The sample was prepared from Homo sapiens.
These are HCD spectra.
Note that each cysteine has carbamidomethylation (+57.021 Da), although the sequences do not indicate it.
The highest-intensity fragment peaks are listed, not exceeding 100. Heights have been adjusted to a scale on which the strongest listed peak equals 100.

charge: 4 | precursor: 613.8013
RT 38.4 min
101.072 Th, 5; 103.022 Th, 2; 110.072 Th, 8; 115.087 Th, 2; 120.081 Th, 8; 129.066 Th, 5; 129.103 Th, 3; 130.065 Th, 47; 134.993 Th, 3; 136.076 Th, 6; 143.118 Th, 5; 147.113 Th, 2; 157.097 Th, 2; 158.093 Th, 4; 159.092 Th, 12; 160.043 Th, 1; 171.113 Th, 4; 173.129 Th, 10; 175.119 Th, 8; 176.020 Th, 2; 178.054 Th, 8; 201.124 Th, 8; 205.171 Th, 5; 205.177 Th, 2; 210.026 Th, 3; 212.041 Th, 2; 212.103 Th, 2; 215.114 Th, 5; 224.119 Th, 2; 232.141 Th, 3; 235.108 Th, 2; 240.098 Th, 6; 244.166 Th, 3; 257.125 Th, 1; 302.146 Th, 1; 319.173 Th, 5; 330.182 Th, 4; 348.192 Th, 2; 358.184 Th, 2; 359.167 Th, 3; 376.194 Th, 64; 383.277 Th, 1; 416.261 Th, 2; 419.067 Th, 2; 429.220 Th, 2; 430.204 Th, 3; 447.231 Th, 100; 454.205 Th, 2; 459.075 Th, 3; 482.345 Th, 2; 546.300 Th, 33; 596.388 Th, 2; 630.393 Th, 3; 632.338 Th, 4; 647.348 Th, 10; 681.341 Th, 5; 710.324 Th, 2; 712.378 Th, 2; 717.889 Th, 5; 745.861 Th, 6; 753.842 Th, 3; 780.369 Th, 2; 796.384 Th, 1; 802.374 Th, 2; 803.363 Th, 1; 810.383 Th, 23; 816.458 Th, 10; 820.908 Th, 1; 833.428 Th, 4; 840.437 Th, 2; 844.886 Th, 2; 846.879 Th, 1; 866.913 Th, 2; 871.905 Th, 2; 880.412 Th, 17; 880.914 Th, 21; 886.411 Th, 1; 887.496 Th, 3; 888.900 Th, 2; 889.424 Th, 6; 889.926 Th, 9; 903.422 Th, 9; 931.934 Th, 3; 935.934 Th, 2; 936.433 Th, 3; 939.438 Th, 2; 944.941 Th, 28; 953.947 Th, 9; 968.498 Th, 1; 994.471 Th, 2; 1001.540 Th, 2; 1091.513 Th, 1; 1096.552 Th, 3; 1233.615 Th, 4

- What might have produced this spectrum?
  ISFVQHQQQHQEEWTVAGSGR (prob. 99%)

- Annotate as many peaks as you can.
  101.07  Q immonium
110.07  H immonium
120.08  F immonium
129.07  AG internal
143.12  VA-CO internal
158.09  y1-NH3
159.09  W immonium
171.11  VA internal
173.13  a2
175.12  y1
201.12  b2
215.11  y2-NH3
224.12  y5++
232.14  y2
235.11  SF internal
257.13  QQ internal
302.15  y3-NH3
319.17  y3
330.18  b3-H2O
348.19  b3
358.18  y4-H2O
359.17  y4-NH3
376.19  y4
429.22  y5-H2O
430.20  y5-NH3
447.23  y5
546.30  y6
647.35  y7
681.34  b11++
712.38  b6
745.86  b12++
780.37  y20+++
810.38  b13++
833.43  y8
840.44  b7
903.42  b14++
939.44  y16++
944.94  b15-H2O++
953.95  b15++
968.50  b8
994.47  b16-H2O++
1091.51  y10
1096.55  b9
1233.62  b10

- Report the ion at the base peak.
  The ion y5 accounts for m/z 447.231: the last 5 residues (AGSGR), charge 1+.

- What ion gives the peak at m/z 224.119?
  Assignment for m/z 224.119: y5++, i.e. the last 5 residues (AGSGR), charge 2+.